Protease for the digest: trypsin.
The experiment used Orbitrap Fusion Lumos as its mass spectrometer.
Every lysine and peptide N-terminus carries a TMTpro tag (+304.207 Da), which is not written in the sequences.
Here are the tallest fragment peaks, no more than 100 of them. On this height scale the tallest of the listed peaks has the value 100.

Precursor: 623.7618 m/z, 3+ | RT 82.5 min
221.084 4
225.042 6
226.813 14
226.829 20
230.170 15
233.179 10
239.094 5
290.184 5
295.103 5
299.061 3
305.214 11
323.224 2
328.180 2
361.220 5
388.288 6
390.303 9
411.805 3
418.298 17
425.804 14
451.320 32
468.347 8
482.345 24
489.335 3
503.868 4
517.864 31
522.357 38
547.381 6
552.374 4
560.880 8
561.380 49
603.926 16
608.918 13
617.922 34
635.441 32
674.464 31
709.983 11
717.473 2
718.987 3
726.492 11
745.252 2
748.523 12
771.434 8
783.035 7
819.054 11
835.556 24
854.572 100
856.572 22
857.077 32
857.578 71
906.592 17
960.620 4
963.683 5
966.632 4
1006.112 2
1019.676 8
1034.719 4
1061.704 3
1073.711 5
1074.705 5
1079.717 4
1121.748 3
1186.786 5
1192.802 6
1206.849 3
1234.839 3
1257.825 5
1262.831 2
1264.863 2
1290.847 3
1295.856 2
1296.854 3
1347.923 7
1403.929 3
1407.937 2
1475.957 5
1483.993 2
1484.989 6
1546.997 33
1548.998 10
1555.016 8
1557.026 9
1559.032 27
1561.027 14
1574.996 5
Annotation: 305.214 cleaved tag, 390.303 a1, 418.298 b1, 425.804 b2++, 451.320 y1, 482.345 b3++, 517.864 b4++, 522.357 y2, 552.374 b5-H2O++, 561.380 b5++, 608.918 b6-H2O++, 617.922 b6++, 635.441 y3, 674.464 b7++, 709.983 b8++, 726.492 y8++, 748.523 y4, 835.556 y5, 906.592 y6, 963.683 b3, 1019.676 y7, 1034.719 b4, 1121.748 b5, 1206.849 a6, 1234.839 b6, 1347.923 b7
Leading candidate: LKLASILAK - 99%
Modifications: only the fixed ones
Elemental formula: C69[13C]21H160N14[15N]6O20
Theoretical neutral mass: 1868.2644 Da
Intensity explained: 43%
Observed mass: 1868.264 Da